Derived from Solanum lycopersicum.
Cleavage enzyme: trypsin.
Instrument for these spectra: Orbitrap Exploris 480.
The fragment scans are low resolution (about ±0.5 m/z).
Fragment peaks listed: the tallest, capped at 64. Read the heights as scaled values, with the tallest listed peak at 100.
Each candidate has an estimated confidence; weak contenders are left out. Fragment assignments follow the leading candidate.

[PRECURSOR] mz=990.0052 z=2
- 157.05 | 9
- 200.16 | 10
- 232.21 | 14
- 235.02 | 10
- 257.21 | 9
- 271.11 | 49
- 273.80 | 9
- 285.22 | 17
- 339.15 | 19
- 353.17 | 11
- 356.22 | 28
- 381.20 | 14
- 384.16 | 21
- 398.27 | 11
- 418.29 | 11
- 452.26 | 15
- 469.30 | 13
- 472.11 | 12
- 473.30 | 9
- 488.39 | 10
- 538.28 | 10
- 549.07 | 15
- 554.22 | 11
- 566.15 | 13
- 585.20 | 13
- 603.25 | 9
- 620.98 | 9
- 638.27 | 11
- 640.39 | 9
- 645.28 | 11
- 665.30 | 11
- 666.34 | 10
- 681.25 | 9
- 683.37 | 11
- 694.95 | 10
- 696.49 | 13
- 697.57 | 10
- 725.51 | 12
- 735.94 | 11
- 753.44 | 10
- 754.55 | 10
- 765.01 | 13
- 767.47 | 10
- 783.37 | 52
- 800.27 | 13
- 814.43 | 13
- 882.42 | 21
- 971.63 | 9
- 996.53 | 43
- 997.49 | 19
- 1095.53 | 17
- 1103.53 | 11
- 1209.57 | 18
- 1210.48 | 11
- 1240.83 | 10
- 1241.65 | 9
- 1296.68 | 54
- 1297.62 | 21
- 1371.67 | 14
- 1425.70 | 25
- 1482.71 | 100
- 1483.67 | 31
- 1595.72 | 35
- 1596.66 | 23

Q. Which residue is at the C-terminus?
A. It is arginine (R).

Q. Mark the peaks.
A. 157.05 (b2), 232.21 (y2), 271.11 (b3), 356.22 (a4), 384.16 (b4), 418.29 (y4), 469.30 (a5), 554.22 (b6), 665.30 (b7-H2O), 683.37 (b7), 753.44 (b8-NH3), 783.37 (y7), 882.42 (y8), 996.53 (y9), 997.49 (y9+i), 1095.53 (y10), 1209.57 (y11), 1210.48 (y11+i), 1296.68 (y12), 1297.62 (y12+i), 1425.70 (y13), 1482.71 (y14), 1483.67 (y14+i), 1595.72 (y15), 1596.66 (y15+i)

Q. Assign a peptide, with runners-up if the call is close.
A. VGNILGESNVNVSFMSVGR (prob. 99%)

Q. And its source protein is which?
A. D-3-phosphoglycerate dehydrogenase (LOC101266918, A0A3Q7FY03), residues 570 to 588.

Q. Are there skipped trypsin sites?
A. Count: 0.

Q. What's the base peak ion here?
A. Assignment for m/z 1482.71: y14, i.e. the last 14 residues (GESNVNVSFMSVGR), charge 1+.

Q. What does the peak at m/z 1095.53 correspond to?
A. mz=1095.53; ion=y10; description=the last 10 residues (VNVSFMSVGR), charge 1+